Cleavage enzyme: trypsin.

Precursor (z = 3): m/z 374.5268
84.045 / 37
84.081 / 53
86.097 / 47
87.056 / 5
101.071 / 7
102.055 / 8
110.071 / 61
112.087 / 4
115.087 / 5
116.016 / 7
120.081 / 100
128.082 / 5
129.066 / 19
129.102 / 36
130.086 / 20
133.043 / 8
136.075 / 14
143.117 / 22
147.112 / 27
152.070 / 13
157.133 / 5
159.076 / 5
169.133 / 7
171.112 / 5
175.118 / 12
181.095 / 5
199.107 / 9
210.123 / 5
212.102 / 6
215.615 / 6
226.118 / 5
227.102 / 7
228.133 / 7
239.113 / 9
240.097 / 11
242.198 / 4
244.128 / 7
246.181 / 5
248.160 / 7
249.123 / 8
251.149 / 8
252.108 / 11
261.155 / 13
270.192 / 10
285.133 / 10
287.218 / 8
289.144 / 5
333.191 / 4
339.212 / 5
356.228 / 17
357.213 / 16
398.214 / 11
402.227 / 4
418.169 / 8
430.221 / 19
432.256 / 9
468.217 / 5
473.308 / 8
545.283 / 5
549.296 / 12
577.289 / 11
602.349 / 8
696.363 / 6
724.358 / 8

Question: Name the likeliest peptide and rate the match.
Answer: RLC[Carbamidomethyl]FFHNK (near certain)

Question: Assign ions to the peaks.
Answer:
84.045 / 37 none
84.081 / 53 immonium K-NH3
86.097 / 47 immonium L/I
87.056 / 5 immonium N
101.071 / 7 none
102.055 / 8 none
110.071 / 61 immonium H
112.087 / 4 immonium R-NH3
115.087 / 5 none
116.016 / 7 none
120.081 / 100 immonium F
128.082 / 5 none
129.066 / 19 none
129.102 / 36 y1-H2O
130.086 / 20 y1-NH3
133.043 / 8 immonium C(cam)
136.075 / 14 none
143.117 / 22 none
147.112 / 27 y1
152.070 / 13 none
157.133 / 5 none
159.076 / 5 none
169.133 / 7 none
171.112 / 5 none
175.118 / 12 none
181.095 / 5 none
199.107 / 9 none
210.123 / 5 none
212.102 / 6 none
215.615 / 6 b3 2+
226.118 / 5 none
227.102 / 7 none
228.133 / 7 none
239.113 / 9 none
240.097 / 11 none
242.198 / 4 a2
244.128 / 7 y2-NH3
246.181 / 5 none
248.160 / 7 none
249.123 / 8 none
251.149 / 8 none
252.108 / 11 HN internal
261.155 / 13 y2
270.192 / 10 b2
285.133 / 10 FH internal
287.218 / 8 none
289.144 / 5 none
333.191 / 4 none
339.212 / 5 none
356.228 / 17 none
357.213 / 16 none
398.214 / 11 y3
402.227 / 4 a3
418.169 / 8 none
430.221 / 19 b3
432.256 / 9 none
468.217 / 5 none
473.308 / 8 none
545.283 / 5 y4
549.296 / 12 a4
577.289 / 11 b4
602.349 / 8 none
696.363 / 6 a5
724.358 / 8 b5

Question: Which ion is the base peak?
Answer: m/z 120.081 is identified as immonium F, representing the immonium ion of phenylalanine.

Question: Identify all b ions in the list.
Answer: b2, b3, b4 and b5.

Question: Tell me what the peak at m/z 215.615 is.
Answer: At m/z 215.615 the ion is b3 2+, which denotes the first 3 residues (RLC), charge 2+.